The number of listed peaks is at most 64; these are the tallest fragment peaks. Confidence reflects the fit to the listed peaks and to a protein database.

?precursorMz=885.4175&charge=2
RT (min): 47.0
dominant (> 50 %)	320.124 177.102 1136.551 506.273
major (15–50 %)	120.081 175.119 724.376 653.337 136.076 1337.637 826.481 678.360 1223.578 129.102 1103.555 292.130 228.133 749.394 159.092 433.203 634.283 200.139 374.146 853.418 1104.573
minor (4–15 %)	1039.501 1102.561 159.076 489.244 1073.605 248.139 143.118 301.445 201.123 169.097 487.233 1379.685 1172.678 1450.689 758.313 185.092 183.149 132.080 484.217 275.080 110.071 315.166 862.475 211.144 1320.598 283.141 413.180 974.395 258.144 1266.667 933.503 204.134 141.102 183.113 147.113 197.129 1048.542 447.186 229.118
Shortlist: {"[Carbamidomethyl]-FDLNSPWEAFPAYR": 0.65, "FD[Carbamidomethyl]LNSPWEAFPAYR": 0.10, "something unlisted": 0.25}
Positional isomers that this scan does not fully resolve.
Measured neutral mass: 1768.820 Da
Peak labels, assuming the first:
175.119  y1
506.273  y4
653.337  y5
724.376  y6
853.418  y7
1039.501  y8
1136.551  y9
1223.578  y10
1337.637  y11
1450.689  y12
320.124  b2
433.203  b3
634.283  b5
489.244  y4-NH3
1320.598  y11-NH3
177.102  a1
292.130  a2
141.102  internal PA-CO
169.097  internal PA
185.092  internal SP
200.139  internal LN-CO
201.123  internal DL-CO
228.133  internal LN
229.118  internal DL
315.166  internal LNS
413.180  internal PWE
484.217  internal PWEA
120.081  imm F
136.076  imm Y
159.092  imm W

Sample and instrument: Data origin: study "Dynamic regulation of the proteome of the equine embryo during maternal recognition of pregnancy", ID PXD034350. Sample from Equus caballus. Conditions of this sample: material: embryo (conceptus). Enzymatic digestion was performed using trypsin. Mass spectrometer: Q Exactive HF. Fragmentation method: HCD.